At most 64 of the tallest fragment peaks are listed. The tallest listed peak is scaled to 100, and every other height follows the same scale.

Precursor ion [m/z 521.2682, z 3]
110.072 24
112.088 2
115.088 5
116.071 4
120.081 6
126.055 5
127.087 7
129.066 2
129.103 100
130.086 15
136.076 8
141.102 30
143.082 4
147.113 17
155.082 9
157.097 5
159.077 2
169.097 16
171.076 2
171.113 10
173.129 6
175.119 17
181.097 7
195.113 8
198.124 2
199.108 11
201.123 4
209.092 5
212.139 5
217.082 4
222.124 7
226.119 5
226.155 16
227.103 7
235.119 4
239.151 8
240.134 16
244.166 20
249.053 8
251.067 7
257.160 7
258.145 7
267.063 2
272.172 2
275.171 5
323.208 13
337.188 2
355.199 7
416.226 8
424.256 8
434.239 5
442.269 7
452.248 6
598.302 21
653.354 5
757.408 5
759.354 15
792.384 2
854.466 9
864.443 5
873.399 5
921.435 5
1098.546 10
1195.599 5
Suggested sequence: APPTPPKNPEEEQK (99%)
Formula: C68H108N18O24; Monoisotopic mass: 1560.7784 Da; Explained intensity: 45%; Protein match: Kalirin (KALRN, O60229); Residues: 1910-1923; Stretches of unproven order: A1-P2, P3-T4, P6-K7, P9-E12
Peak annotations:
110.072 24 ?
112.088 2 ?
115.088 5 ?
116.071 4 ?
120.081 6 ?
126.055 5 ?
127.087 7 ?
129.066 2 ?
129.103 100 y1-H2O
130.086 15 y1-NH3
136.076 8 ?
141.102 30 a2
143.082 4 ?
147.113 17 y1
155.082 9 ?
157.097 5 ?
159.077 2 ?
169.097 16 b2
171.076 2 ?
171.113 10 ?
173.129 6 ?
175.119 17 ?
181.097 7 ?
195.113 8 ?
198.124 2 ?
199.108 11 ?
201.123 4 ?
209.092 5 ?
212.139 5 ?
217.082 4 ?
222.124 7 ?
226.119 5 ?
226.155 16 ?
227.103 7 ?
235.119 4 ?
239.151 8 ?
240.134 16 ?
244.166 20 ?
249.053 8 ?
251.067 7 ?
257.160 7 y2-H2O
258.145 7 y2-NH3
267.063 2 ?
272.172 2 ?
275.171 5 y2
323.208 13 internal PPK
337.188 2 ?
355.199 7 ?
416.226 8 ?
424.256 8 internal TPPK
434.239 5 ?
442.269 7 ?
452.248 6 ?
598.302 21 y10^2
653.354 5 ?
757.408 5 ?
759.354 15 y6
792.384 2 ?
854.466 9 ?
864.443 5 ?
873.399 5 y7
921.435 5 ?
1098.546 10 y9
1195.599 5 y10

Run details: The specimen is from Homo sapiens. Conditions of this sample: material: colon mucosa biopsy (sigmoid); clinical group: ulcerative colitis (non-inflamed tissue); method: nanoLC C18, Q Exactive Plus, positive DDA, label-free. Fragment ions were generated by HCD.